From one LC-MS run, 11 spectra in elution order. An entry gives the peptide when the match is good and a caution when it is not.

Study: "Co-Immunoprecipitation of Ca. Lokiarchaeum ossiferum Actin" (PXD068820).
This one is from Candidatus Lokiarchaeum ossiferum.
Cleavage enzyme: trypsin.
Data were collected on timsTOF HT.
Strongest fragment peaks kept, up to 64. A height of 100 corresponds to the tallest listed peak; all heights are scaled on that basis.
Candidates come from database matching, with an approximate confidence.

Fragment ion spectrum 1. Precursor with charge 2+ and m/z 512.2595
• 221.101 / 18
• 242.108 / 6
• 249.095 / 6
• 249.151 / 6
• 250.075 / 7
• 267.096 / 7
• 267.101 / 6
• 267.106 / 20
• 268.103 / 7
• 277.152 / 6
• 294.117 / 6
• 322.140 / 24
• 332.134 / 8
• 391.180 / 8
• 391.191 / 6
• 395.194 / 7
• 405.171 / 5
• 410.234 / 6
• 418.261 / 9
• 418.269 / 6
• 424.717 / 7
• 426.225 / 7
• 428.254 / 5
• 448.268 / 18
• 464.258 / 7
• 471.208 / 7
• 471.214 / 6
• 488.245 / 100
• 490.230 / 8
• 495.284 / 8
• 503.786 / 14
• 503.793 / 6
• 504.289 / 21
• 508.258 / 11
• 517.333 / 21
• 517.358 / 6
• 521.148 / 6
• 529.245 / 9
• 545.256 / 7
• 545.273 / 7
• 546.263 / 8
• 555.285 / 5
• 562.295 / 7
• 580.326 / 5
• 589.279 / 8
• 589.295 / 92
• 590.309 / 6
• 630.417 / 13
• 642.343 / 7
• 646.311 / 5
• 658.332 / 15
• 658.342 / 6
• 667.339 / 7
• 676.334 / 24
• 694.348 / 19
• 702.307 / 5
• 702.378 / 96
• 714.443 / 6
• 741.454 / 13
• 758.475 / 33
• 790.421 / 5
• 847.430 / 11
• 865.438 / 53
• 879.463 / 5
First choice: SAYLTPSER
Probability correct: 0.99
Fragment matches: {"277.152": "int. YL", "322.140": "b3", "391.191": "y3", "424.717": "y7-NH3++", "471.214": "y4-NH3", "488.245": "y4", "589.295": "y5", "702.378": "y6", "847.430": "y7-H2O", "865.438": "y7"}
Probable second peptide in the scan: EHQIVSIAK, charge 2, m/z 512.79; its peaks: b2 267.106, y5 517.333, y6 630.417, b6 694.348, y7 758.475

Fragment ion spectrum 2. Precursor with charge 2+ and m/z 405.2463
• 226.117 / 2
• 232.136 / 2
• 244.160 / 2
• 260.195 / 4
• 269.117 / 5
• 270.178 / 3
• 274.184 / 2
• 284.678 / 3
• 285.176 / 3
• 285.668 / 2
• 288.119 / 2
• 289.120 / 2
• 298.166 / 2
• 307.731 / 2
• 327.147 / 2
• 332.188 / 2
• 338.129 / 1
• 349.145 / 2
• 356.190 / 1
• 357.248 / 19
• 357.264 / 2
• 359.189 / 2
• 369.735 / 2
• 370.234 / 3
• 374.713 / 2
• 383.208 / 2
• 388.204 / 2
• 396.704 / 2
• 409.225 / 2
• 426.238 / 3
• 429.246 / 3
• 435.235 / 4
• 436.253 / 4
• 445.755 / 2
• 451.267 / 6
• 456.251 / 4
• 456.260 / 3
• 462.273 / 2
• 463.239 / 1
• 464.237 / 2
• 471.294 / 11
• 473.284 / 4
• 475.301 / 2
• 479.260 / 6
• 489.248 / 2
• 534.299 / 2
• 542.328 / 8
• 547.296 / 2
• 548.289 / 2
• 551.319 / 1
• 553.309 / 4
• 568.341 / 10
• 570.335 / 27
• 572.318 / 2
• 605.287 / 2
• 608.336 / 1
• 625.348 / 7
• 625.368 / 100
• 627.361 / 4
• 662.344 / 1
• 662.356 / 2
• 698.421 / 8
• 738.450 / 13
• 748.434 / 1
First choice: ALGPNPLK
Probability correct: 0.99
Fragment matches: {"260.195": "y2", "284.678": "y5++", "357.248": "y3", "369.735": "y7++", "435.235": "b5-H2O", "471.294": "y4", "551.319": "y5-NH3", "568.341": "y5", "608.336": "y6-NH3", "625.368": "y6", "738.450": "y7"}

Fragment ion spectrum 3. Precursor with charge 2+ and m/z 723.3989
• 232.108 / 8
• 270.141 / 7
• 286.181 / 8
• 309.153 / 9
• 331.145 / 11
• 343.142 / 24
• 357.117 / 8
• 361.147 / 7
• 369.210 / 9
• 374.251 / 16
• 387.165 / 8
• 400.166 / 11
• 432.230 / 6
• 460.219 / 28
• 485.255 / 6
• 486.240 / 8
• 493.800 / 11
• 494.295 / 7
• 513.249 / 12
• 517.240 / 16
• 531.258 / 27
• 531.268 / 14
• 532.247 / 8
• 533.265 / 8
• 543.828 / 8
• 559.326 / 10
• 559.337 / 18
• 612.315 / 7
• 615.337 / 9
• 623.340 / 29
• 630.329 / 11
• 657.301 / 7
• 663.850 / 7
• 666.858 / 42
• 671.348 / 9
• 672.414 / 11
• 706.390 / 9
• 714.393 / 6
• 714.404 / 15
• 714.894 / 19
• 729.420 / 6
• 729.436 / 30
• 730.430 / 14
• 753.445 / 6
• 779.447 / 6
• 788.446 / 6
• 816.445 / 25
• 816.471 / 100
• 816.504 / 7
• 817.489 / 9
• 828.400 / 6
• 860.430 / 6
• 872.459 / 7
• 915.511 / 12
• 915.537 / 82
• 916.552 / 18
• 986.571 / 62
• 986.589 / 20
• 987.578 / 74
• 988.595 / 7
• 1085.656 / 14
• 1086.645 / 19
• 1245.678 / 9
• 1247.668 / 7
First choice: LSC(cam)VAVSGLANARK
Probability correct: 0.99
Fragment matches: {"331.145": "int. C(cam)VA", "343.142": "b3-H2O", "361.147": "b3", "374.251": "y3", "432.230": "a4", "460.219": "b4", "493.800": "y10++", "513.249": "b5-H2O", "531.258": "b5", "559.326": "y5", "612.315": "b6-H2O", "623.340": "y12++", "630.329": "b6", "666.858": "y13++", "672.414": "y6", "714.393": "prec-H2O++", "714.894": "prec-NH3++", "729.436": "y7", "816.471": "y8", "915.537": "y9", "986.571": "y10", "987.578": "y10 isotope", "1085.656": "y11", "1245.678": "y12"}

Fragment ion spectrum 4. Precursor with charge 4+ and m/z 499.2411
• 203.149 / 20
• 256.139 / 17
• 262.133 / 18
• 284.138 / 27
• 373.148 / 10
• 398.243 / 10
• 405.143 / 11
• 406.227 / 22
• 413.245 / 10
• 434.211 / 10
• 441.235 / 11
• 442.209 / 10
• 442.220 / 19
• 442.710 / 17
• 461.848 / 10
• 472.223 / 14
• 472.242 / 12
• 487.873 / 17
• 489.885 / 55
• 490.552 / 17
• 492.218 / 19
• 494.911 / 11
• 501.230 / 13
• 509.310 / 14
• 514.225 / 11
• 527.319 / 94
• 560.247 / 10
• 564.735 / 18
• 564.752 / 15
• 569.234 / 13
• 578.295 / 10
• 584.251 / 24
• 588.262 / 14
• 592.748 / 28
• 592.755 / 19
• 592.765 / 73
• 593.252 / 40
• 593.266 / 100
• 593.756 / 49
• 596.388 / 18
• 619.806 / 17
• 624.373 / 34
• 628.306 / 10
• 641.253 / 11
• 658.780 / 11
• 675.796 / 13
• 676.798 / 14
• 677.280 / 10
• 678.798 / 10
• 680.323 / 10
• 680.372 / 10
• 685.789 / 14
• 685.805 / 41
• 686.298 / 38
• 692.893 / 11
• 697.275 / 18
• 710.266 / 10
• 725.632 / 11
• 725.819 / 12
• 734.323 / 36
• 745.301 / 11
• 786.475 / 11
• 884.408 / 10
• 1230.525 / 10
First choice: KGVEIPWGEDFGTHHER
Probability correct: 0.90
Fragment matches: {"373.148": "int. WGE", "442.209": "y7++", "489.885": "y12+++", "509.310": "b5-H2O", "527.319": "b5", "584.251": "y10-NH3++", "592.755": "y10++", "624.373": "b6", "676.798": "y11-H2O++", "677.280": "y11-NH3++", "685.805": "y11++", "725.819": "y12-NH3++", "734.323": "y12++"}

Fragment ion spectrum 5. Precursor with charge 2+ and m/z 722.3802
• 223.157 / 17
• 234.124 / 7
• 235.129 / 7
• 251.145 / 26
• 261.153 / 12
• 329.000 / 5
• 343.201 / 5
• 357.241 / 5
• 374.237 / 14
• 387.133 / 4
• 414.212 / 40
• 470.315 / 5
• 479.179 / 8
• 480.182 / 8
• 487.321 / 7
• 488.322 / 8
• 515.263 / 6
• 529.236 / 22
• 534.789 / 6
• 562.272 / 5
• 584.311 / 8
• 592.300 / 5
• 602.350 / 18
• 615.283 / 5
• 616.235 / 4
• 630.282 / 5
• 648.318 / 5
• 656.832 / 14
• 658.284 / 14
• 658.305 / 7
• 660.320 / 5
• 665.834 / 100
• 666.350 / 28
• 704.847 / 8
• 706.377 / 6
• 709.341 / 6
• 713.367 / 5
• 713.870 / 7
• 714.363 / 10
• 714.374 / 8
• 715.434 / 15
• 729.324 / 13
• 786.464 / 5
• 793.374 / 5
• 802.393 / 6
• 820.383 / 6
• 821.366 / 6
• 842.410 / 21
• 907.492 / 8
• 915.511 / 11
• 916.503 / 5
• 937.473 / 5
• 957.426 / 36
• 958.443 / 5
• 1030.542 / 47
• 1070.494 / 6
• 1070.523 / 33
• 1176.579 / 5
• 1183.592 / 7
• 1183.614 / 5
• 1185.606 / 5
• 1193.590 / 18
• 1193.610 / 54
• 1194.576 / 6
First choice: IHYDEAIDIINK
Probability correct: 0.99
Fragment matches: {"223.157": "a2", "261.153": "y2", "374.237": "y3", "414.212": "b3", "479.179": "int. YDEA", "487.321": "y4", "529.236": "b4", "592.300": "b10++", "602.350": "y5", "630.282": "a5", "656.832": "y11-H2O++", "658.284": "b5", "665.834": "y11++", "713.367": "prec-H2O++", "713.870": "prec-NH3++", "714.374": "prec-NH3++ isotope", "715.434": "y6", "729.324": "b6", "786.464": "y7", "842.410": "b7", "915.511": "y8", "957.426": "b8", "1030.542": "y9", "1070.523": "b9", "1176.579": "y10-NH3", "1183.592": "b10", "1193.610": "y10"}

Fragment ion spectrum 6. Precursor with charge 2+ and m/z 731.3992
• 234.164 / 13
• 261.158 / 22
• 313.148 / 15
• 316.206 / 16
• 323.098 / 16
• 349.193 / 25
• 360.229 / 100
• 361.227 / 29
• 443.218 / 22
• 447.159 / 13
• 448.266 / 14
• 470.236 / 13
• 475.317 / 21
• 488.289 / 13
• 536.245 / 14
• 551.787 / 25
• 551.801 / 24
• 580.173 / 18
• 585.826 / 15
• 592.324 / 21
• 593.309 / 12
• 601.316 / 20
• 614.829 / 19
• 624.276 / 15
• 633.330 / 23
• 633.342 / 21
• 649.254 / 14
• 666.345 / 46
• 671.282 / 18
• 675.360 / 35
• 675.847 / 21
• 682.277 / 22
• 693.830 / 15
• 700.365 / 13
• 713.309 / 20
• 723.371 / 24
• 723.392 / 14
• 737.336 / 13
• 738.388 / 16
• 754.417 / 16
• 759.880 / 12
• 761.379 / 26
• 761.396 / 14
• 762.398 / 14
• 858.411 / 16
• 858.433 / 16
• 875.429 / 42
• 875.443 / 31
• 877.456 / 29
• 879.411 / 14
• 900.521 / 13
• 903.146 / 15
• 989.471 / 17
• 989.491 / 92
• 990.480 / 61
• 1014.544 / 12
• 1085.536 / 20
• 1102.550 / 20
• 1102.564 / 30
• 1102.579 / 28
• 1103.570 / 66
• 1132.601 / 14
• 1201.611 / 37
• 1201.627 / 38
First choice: IFVLNNQGQVMAK
Probability correct: 0.99
Fragment matches: {"261.158": "b2", "349.193": "y3", "360.229": "b3", "448.266": "y4", "470.236": "int. LNNQ", "551.787": "y10++", "601.316": "y11++", "633.342": "y6", "666.345": "y12-NH3++", "761.396": "y7", "858.411": "y8-NH3", "875.443": "y8", "989.491": "y9", "1014.544": "b9", "1085.536": "y10-NH3", "1102.564": "y10", "1201.627": "y11"}

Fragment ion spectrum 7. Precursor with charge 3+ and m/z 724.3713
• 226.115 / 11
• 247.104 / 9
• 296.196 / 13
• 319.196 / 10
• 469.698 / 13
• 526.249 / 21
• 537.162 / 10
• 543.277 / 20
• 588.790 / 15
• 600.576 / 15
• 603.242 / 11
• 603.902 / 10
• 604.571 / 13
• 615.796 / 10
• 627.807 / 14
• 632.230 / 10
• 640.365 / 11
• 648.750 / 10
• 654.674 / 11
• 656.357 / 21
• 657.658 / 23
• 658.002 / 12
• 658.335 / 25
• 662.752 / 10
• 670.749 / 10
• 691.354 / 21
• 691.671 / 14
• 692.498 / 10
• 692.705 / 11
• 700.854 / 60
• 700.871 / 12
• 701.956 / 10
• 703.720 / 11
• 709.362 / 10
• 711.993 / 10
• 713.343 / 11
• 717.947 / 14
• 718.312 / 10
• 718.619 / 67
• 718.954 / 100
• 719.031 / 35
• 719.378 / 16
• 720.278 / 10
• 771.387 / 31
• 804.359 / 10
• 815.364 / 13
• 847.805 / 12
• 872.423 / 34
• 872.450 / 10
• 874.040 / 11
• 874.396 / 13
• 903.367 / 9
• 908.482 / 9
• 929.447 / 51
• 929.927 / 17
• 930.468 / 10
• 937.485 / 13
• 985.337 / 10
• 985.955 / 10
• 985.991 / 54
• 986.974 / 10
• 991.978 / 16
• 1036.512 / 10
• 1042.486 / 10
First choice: VTINDIDPKPC(cam)EETVAELK
Probability correct: 0.90
Fragment matches: {"296.196": "b3-H2O", "526.249": "b5-NH3", "543.277": "b5", "656.357": "b6", "657.658": "y17+++", "700.854": "y12++", "771.387": "b7", "872.423": "y15++", "929.447": "y16++", "985.991": "y17++", "1036.512": "y18++"}

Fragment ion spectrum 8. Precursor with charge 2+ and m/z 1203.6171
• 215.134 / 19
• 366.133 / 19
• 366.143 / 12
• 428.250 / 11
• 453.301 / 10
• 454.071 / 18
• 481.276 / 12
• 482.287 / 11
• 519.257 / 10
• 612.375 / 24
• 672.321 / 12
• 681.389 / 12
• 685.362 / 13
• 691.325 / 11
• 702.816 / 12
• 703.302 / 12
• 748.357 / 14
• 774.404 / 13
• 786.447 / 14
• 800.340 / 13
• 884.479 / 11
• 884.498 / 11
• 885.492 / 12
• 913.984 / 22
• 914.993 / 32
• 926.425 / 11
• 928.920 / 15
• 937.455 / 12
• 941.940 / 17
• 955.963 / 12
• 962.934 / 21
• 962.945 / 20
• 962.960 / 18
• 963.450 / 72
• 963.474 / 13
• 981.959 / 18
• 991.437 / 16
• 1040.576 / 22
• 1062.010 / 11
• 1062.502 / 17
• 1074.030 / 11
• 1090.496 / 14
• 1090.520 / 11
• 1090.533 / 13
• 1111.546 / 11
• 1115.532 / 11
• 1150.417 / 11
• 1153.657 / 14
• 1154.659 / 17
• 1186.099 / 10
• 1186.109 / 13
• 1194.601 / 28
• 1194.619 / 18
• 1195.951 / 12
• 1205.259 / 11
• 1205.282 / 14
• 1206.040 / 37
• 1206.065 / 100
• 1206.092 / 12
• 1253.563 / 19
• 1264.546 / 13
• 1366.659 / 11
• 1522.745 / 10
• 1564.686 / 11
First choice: IAVLTNSGGAGVLYSDNAEEQGLK
Probability correct: 0.90
Fragment matches: {"428.250": "y4-NH3", "612.375": "b6", "681.389": "b7-H2O", "685.362": "y6-H2O", "774.404": "y7", "884.479": "b10", "1040.576": "b12", "1062.010": "y21++", "1090.496": "y10", "1111.546": "y22++", "1153.657": "b13", "1154.659": "b13 isotope", "1194.601": "prec-H2O++", "1253.563": "y11", "1366.659": "y12", "1522.745": "y14"}

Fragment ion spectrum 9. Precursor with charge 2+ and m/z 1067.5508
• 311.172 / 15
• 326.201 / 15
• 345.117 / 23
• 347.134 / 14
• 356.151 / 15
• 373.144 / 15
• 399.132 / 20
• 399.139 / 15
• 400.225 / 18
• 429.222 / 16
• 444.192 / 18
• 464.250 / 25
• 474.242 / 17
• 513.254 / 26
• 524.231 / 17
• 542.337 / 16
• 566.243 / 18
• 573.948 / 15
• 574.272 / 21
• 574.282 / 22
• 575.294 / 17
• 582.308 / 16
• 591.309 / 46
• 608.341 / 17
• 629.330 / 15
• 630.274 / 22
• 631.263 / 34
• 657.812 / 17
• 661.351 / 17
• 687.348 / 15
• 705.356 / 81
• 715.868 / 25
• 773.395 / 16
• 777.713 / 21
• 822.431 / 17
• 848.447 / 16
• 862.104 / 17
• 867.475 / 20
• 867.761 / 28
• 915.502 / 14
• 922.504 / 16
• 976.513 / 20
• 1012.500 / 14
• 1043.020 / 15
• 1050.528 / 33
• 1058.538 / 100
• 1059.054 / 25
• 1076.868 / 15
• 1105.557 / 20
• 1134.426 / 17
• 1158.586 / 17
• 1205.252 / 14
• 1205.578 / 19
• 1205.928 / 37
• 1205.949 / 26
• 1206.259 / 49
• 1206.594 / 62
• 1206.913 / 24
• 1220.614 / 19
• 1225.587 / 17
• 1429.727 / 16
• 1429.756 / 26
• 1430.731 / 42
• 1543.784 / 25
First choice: QYSIVNPINEQDLQMTLK
Probability correct: 0.90
Fragment matches: {"311.172": "int. VNP", "474.242": "b4-H2O", "574.282": "b5-NH3", "591.309": "b5", "687.348": "b6-H2O", "705.356": "b6", "848.447": "y7", "915.502": "b8", "976.513": "y8", "1012.500": "b9-NH3", "1058.538": "prec-H2O++", "1059.054": "prec-NH3++", "1105.557": "y9", "1158.586": "b10", "1429.727": "y12", "1543.784": "y13"}

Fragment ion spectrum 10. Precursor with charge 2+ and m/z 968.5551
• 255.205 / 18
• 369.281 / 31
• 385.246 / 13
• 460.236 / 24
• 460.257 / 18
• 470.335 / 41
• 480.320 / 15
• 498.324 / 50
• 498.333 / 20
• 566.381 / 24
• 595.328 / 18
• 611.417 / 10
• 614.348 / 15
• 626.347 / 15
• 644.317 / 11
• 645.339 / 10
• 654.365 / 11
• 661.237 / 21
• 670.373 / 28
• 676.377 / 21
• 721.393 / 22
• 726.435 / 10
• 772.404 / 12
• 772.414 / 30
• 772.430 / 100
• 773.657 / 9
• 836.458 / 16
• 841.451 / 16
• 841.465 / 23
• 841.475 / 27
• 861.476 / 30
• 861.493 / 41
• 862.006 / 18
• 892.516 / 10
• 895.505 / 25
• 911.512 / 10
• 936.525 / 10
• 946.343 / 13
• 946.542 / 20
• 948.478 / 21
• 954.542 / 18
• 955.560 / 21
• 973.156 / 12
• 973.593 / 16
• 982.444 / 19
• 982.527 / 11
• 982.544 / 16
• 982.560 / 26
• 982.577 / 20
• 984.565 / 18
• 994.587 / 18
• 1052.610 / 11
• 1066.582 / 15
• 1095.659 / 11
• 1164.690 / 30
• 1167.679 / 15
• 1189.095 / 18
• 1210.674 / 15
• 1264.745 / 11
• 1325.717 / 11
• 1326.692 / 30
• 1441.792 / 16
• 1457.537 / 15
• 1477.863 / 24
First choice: TLLGILDDLPIPSKPTDK
Probability correct: 0.99
Fragment matches: {"385.246": "b4", "460.236": "y4", "470.335": "a5", "480.320": "b5-H2O", "498.324": "b5", "611.417": "b6", "726.435": "b7", "772.414": "y7", "841.465": "b8", "861.493": "y16++", "895.505": "b17++", "936.525": "b9-H2O", "954.542": "b9", "982.560": "y9", "1095.659": "y10", "1164.690": "b11", "1210.674": "y11", "1325.717": "y12"}

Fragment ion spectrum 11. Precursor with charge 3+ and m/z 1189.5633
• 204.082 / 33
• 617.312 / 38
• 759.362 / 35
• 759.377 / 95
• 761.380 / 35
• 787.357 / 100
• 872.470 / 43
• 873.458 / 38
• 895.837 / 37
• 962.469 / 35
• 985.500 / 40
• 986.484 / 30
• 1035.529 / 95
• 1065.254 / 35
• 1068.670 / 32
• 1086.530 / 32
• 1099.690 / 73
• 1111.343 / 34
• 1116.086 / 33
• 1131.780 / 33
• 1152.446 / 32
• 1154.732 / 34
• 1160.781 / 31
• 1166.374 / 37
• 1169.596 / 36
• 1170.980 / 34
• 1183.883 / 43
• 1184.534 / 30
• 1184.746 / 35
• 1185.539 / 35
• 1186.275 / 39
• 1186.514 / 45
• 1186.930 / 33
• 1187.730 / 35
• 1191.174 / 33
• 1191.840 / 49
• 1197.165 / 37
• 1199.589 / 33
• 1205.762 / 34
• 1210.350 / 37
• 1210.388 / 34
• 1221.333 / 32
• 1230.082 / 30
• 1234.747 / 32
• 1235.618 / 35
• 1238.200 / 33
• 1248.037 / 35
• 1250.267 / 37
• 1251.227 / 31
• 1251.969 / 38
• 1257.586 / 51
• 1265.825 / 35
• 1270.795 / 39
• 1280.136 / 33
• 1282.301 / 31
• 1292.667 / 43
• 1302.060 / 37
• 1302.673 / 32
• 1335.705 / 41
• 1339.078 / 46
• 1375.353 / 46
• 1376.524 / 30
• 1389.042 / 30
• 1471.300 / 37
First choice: TPEVTC(cam)VVVDVSQDDPEVQFTWYINNEQVR
Probability correct: 0.60
Fragment matches: {"759.377": "y6", "787.357": "b7", "872.470": "y7", "985.500": "b9", "1035.529": "y8", "1183.883": "prec-NH3+++", "1184.534": "y19++", "1199.589": "b11"}